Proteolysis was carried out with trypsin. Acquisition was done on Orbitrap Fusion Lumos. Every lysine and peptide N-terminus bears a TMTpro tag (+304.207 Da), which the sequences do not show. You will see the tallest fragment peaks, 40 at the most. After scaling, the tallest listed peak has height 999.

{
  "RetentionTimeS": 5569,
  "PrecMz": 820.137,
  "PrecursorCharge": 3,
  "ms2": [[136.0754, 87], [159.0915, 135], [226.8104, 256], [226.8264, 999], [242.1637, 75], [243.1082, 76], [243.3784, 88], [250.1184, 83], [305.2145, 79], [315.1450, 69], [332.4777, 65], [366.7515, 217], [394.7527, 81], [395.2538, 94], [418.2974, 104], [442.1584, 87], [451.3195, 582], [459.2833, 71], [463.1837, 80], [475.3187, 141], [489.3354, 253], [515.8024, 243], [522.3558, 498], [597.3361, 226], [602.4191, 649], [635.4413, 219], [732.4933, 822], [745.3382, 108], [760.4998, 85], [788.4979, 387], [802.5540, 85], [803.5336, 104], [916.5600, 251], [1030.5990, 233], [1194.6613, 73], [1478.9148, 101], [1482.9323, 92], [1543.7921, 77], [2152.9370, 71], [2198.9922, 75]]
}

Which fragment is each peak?
451.32: y1, 522.36: y2, 635.44: y3, 732.49: y4, 366.75: y4(2+), 803.53: y5, 418.30: b1, 489.34: b2, 602.42: b3, 788.50: b4, 916.56: b5, 1030.60: b6, 760.50: a4, 243.11: internal QN, 315.15: internal WQ, 442.16: internal YYD, 136.08: Y immonium, 159.09: W immonium, 305.21: tag ion

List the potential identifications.
LALWQNYYDALAPLAK
How sure: 99%

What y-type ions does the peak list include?
y1, y2, y3, y4 and y5.

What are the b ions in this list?
b1, b2, b3, b4, b5 and b6.

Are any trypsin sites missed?
Count: 0.